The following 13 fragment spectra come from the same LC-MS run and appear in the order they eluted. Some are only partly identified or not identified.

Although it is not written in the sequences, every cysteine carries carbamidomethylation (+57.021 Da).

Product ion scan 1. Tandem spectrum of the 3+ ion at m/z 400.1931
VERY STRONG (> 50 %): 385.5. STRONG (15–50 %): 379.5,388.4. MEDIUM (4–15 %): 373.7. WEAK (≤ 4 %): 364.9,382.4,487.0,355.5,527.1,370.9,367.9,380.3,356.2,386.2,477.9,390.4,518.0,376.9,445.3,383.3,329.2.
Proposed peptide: KKGDLDTAAVK with an iron(III) ion in place of three protons (+52.911 Da) (unlocalised)
Confidence in the match: 90%
Fragment ions: 355.5: b6 2+, 385.5: y7 2+, 388.4: y4

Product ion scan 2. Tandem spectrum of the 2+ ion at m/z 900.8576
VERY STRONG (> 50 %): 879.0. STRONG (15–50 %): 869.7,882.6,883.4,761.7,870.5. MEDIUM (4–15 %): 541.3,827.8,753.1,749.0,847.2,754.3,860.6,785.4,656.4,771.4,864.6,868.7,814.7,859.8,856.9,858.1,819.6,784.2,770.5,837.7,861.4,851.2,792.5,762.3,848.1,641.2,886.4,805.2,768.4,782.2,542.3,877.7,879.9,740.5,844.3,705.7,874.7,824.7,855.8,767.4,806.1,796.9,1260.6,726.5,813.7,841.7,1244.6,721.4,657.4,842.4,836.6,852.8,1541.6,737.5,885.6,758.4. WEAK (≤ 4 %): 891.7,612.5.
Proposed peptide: IM(ox)IMTDQDQDGSHIK plus an iron(III) ion in place of three protons (+52.911 Da), site not determined
Confidence in the match: 60%
Alternatives: IMIM(ox)TDQDQDGSHIK with an iron(III) ion in place of three protons (+52.911 Da); the site is not settled [30%]
Localization is not certain.
Fragment ions (best match): 541.3: y5, 542.3: y5 iso1, 656.4: y6, 657.4: y6 iso1, 767.4: y7-NH3, 784.2: y7, 827.8: b14 2+, 844.3: y14 2+, 1541.6: b13

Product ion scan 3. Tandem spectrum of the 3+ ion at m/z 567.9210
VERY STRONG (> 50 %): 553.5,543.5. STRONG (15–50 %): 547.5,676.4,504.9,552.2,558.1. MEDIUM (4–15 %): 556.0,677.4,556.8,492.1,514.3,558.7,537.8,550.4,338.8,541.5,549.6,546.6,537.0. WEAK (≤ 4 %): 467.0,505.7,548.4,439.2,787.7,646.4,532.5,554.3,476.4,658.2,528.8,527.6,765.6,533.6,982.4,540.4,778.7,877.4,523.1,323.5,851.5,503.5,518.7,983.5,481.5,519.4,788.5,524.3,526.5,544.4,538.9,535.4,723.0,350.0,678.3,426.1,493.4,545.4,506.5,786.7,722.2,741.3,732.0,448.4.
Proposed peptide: unidentified

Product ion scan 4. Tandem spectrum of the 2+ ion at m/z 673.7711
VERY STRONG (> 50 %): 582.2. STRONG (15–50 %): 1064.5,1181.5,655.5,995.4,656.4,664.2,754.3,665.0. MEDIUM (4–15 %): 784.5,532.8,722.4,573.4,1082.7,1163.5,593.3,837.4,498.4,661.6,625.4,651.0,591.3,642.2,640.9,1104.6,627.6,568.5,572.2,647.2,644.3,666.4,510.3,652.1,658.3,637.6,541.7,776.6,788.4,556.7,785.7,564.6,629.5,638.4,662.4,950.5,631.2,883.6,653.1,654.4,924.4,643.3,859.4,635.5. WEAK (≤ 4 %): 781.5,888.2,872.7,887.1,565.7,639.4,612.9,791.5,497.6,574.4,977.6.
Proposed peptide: FDSNEEDSASVF
Confidence in the match: 99%
Fragment ions: 510.3: y5, 593.3: b5, 625.4: y6, 722.4: b6, 754.3: y7, 837.4: b7, 924.4: b8, 995.4: b9, 1064.5: b10-H2O, 1163.5: b11-H2O, 1181.5: b11

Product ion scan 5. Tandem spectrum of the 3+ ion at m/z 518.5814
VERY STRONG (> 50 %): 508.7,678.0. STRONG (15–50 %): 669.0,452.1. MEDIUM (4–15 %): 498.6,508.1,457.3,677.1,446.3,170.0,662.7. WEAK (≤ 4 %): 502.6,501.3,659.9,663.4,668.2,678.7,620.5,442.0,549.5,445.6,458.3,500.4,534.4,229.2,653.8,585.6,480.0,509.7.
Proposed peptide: SIPSLVDGFKPGQR plus an iron(III) ion in place of three protons (+52.911 Da), site not determined
Confidence in the match: 40%
Fragment ions: 452.1: y12 3+, 457.3: y4, 458.3: y4 iso1

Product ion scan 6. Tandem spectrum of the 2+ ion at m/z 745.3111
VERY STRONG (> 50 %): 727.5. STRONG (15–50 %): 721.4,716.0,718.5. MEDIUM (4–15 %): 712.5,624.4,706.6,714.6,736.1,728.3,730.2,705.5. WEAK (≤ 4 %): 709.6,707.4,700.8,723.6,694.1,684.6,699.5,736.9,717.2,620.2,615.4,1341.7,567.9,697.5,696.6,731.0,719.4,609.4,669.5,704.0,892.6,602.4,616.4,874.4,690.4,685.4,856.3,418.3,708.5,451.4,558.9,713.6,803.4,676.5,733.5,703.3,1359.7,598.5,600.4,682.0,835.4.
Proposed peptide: ELILFSNSDNER plus an iron(III) ion in place of three protons (+52.911 Da), site not determined
Confidence in the match: 40%
Fragment ions: 567.9: y9 2+, 615.4: y10-H2O 2+, 624.4: y10 2+

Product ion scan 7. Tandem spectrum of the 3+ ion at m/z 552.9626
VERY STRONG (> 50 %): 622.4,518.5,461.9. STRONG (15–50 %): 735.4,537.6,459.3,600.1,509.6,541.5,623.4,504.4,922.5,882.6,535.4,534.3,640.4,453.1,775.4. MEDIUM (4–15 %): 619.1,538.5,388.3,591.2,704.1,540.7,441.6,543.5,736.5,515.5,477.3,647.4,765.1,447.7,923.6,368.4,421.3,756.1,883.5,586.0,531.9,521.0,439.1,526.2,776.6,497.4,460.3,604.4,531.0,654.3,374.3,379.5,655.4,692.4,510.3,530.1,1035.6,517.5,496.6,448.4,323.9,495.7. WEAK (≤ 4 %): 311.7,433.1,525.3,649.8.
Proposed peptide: LHGLPEQFLYGTAT(-h2o)K
Confidence in the match: 45%
Alternatives: LHGLPEQFLYGT(-h2o)ATK [40%]
Localization is not certain.
Fragment ions (best match): 311.7: y6 2+, 368.4: y7 2+, 388.3: b7 2+, 421.3: b4, 459.3: y5, 460.3: y5 iso1, 461.9: b8 2+, 515.5: y14 3+, 518.5: b9 2+, 600.1: b10 2+, 604.4: y6-H2O, 619.1: y11 2+, 622.4: y6, 623.4: y6 iso1, 647.4: b6, 704.1: y13 2+, 735.4: y7, 736.5: y7 iso1, 756.1: b14 2+, 775.4: b7, 776.6: b7 iso1, 882.6: y8, 883.5: y8 iso1, 922.5: b8, 923.6: b8 iso1, 1035.6: b9

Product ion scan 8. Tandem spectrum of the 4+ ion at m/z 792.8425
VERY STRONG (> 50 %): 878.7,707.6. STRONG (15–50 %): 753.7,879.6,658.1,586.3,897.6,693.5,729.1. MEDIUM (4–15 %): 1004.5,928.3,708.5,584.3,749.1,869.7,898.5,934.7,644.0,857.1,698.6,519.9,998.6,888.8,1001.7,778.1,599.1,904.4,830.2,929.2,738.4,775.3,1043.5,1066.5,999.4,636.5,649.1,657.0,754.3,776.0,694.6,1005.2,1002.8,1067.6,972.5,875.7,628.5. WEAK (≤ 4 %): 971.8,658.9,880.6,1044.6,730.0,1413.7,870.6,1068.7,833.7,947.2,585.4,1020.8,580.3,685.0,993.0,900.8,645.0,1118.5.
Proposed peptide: ASPITNDGEDEFVPSDGLDKDEYTFSPGK, carrying a calcium ion in place of two protons (+37.947 Da) at an undetermined site
Confidence in the match: 90%
Fragment ions: 584.3: b6, 585.4: b6 iso1, 586.3: y16 3+ or y10 2+, 636.5: y6, 644.0: y11 2+, 658.1: b12 2+, 707.6: b13 2+, 729.1: y13 2+, 857.1: b16 2+, 869.7: y16-H2O 2+, 878.7: y16 2+, 928.3: y8 or y17 2+, 1004.5: y27 3+, 1043.5: y9, 1044.6: y9 iso1, 1413.7: b13

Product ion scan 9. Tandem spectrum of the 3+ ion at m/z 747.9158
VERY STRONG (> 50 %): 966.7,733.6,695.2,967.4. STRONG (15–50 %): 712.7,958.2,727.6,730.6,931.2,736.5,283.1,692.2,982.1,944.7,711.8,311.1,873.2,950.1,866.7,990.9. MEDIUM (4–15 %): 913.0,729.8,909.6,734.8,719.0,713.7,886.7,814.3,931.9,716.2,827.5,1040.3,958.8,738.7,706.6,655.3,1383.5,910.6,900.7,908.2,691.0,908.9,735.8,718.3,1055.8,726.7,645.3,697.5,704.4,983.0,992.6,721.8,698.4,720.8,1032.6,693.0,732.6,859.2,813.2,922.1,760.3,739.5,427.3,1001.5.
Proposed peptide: YFAESDEEEDDVDFAM(ox)FN plus an iron(III) ion in place of three protons (+52.911 Da), site not determined
Confidence in the match: 40%
Fragment ions: 283.1: a2, 311.1: b2, 427.3: y3, 645.3: y5, 692.2: b11 2+, 695.2: b6-H2O, 760.3: y6, 859.2: y7, 873.2: b14 2+, 908.2: b15 2+, 922.1: y15-H2O 2+, 982.1: b16 2+, 1055.8: b17 2+, 1383.5: b11 or y11-NH3

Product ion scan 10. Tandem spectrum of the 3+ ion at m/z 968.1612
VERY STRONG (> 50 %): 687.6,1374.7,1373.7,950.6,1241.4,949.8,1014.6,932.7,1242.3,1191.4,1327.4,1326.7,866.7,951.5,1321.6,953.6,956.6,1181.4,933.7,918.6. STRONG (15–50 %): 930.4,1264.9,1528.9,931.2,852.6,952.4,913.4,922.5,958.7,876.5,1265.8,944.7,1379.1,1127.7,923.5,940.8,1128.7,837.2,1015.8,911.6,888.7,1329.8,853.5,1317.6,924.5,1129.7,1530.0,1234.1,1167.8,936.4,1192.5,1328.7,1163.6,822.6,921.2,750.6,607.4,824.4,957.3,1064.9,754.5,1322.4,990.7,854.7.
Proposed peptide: LHGLPEQFLYGTAT(-h2o)KHLTYNDFINK
Confidence in the match: 45%
Alternatives: LHGLPEQFLYGT(-h2o)ATKHLTYNDFINK [35%]
Localization is not certain.
Fragment ions (best match): 750.6: y6 or b20-H2O 3+, 824.4: y14 2+, 888.7: b16 2+, 913.4: y7, 922.5: b8, 936.4: b17-H2O 2+ or b17-NH3 2+, 1014.6: y8, 1015.8: y8 iso1, 1064.9: y18 2+, 1127.7: y9, 1317.6: y23-H2O 2+, 1321.6: b23 2+, 1326.7: y23 2+, 1379.1: b24 2+

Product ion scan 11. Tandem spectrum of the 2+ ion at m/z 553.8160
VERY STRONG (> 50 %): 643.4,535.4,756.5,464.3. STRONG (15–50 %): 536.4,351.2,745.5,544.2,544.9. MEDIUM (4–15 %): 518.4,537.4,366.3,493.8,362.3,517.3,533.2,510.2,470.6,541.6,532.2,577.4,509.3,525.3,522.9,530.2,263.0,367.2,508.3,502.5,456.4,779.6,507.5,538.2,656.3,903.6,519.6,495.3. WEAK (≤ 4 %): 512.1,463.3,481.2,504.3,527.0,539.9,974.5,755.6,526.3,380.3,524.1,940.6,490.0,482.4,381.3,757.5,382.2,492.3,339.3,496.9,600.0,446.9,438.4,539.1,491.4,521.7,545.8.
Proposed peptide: VYVPALIFGQ
Confidence in the match: 99%
Fragment ions: 351.2: y3, 362.3: b3, 464.3: y4, 530.2: b5, 577.4: y5, 643.4: b6, 745.5: y7, 756.5: b7, 757.5: b7 iso1, 903.6: b8

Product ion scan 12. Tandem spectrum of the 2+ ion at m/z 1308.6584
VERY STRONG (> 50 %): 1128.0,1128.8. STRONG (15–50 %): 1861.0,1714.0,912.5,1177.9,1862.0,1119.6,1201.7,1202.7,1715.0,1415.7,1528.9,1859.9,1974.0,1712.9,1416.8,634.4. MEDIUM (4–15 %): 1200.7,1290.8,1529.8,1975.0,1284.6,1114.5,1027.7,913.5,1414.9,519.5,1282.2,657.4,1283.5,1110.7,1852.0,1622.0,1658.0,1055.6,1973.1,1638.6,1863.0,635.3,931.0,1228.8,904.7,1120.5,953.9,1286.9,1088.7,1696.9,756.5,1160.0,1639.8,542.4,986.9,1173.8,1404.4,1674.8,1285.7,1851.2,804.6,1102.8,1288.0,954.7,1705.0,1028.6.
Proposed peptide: VYVPALIFGQLLTSSN(deam)YDDDEKK
Confidence in the match: 80%
Fragment ions: 519.5: y4, 634.4: y5, 635.3: y5 iso1, 756.5: b7, 912.5: y7, 913.5: y7 iso1, 931.0: y16 2+, 1027.7: y8, 1028.6: y8 iso1, 1088.7: b10, 1114.5: y9, 1128.0: y20 2+, 1173.8: a11, 1177.9: y21 2+, 1201.7: y10 or b11, 1284.6: y11-H2O, 1286.9: a12, 1415.7: y12, 1416.8: y12 iso1, 1528.9: y13, 1529.8: y13 iso1, 1696.9: y15-NH3, 1705.0: b16, 1714.0: y15, 1715.0: y15 iso1, 1851.2: b17-NH3, 1861.0: y16, 1862.0: y16 iso1, 1974.0: y17, 1975.0: y17 iso1

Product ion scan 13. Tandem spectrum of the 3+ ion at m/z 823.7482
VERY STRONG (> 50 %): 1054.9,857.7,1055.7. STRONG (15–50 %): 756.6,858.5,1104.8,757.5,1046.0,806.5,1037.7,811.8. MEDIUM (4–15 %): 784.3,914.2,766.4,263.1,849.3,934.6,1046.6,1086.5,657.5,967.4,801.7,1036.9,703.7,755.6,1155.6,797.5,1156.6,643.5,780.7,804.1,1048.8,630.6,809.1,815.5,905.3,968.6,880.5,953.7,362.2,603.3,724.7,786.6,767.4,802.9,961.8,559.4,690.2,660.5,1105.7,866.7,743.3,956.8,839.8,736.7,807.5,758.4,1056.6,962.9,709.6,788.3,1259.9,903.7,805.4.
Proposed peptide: VYVPALIFGQLLTSSNYDDD(-h2o)EK
Confidence in the match: 25%
Alternatives: VYVPALIFGQLLTSSNYDD(-h2o)DEK [15%]; VYVPALIFGQLLTSSNYD(-h2o)DDEK [15%]; VYVPALIFGQLLTSSNYDDDE(-h2o)K [15%]
Localization is not certain.
Fragment ions (best match): 263.1: b2, 362.2: b3, 603.3: y5, 643.5: b6, 755.6: y13 2+, 756.6: b7, 766.4: y6, 767.4: y6 iso1, 784.3: y14 2+, 786.6: b15-H2O 2+, 857.7: y15 2+, 880.5: y7, 903.7: b8, 914.2: y16 2+, 967.4: y8, 1054.9: y19 2+, 1155.6: y10

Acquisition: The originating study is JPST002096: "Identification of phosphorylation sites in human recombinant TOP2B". Sample: Homo sapiens. Recorded for this sample: strain: HEK293 (protein source); material: recombinant deubiquitinated TOP2B protein, gel band; method: nano C18 LC-MS/MS, LTQ-Orbitrap Velos Pro, CID top-10. Digestion: trypsin. Fragmentation by CID. Fragment m/z values are accurate only to about 0.5.